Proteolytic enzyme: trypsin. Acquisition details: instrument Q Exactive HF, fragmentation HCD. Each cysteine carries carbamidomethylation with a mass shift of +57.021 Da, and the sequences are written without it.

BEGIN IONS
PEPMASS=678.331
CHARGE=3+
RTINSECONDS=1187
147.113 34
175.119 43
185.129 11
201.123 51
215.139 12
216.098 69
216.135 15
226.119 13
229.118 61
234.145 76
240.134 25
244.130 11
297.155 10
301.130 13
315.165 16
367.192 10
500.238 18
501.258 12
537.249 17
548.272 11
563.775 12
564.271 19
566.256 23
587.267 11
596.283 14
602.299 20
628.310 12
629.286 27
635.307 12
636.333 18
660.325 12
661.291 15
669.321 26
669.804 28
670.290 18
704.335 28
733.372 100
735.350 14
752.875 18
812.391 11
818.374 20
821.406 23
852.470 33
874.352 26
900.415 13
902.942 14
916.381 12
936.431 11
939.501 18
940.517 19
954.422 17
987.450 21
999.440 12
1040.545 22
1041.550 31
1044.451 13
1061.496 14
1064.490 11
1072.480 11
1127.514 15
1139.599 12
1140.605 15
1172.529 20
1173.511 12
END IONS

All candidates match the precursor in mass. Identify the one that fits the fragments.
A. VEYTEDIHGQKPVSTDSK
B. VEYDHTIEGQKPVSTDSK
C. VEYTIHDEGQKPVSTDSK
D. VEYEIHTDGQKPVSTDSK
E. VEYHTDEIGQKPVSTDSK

Candidate E. The b and y ions that match come to 12 for A, 12 for B, 12 for C, 12 for D and 14 for E.

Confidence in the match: 99%
What each peak is: 147.11: y1, 234.15: y2, 537.25: y5, 733.37: y7, 367.19: y7++, 752.88: y14++, 821.41: y15++, 902.94: y16++, 602.30: y16+++, 229.12: b2, 874.35: b7, 987.45: b8, 1044.45: b9, 1172.53: b10, 900.42: b16++, 216.14: y2-H2O, 636.33: y12-NH3++, 812.39: y15-H2O++, 201.12: a2, 500.24: PVSTD internal, 587.27: PVSTDS internal
Probably co-isolated: SQVTSPNPQLQR (2+, m/z 677.86): 175.12: y1, 216.10: b2, 315.17: b3, 852.47: y7, 939.50: y8, 1040.55: y9